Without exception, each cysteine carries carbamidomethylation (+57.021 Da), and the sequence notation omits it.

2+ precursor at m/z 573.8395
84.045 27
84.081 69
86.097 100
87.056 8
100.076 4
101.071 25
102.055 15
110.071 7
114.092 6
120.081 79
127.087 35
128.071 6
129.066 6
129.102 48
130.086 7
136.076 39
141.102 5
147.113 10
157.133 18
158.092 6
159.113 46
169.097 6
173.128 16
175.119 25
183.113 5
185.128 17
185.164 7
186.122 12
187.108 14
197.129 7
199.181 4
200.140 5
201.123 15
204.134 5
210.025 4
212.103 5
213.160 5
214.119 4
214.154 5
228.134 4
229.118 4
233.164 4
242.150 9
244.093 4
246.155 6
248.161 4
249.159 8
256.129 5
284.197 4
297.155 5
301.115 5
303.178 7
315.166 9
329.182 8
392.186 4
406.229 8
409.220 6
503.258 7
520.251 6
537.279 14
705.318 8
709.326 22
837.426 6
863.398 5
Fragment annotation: y1+ +K = 147.113, y2+ +T = 248.161, y4+ +SA = 406.229, b2+ +SV = 187.108, y1-H2O+ = 129.102, y1-NH3+ = 130.086, b2-H2O+ = 169.097, b3-H2O+ = 256.129, a2+ = 159.113, internal SLQ = 329.182, immonium Q-NH3 = 84.045, immonium K-NH3 = 84.081, immonium L/I = 86.097, immonium Q = 101.071
Shortlist:
  SVSLQLISATK: probable, 90%
PTMs: none
Formula: C50H91N13O17
Calculated monoisotopic mass: 1145.6656 Da
Precursor error: -1.0 ppm
Share of listed intensity explained: 42%
Bonds covered: 4 of 10
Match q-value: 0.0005
Observed mass: 1145.664 Da
Order not shown by the fragments: S1-V2, S3-I7, S8-A9

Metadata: Digestion protease: trypsin. Precursor fragmentation: HCD.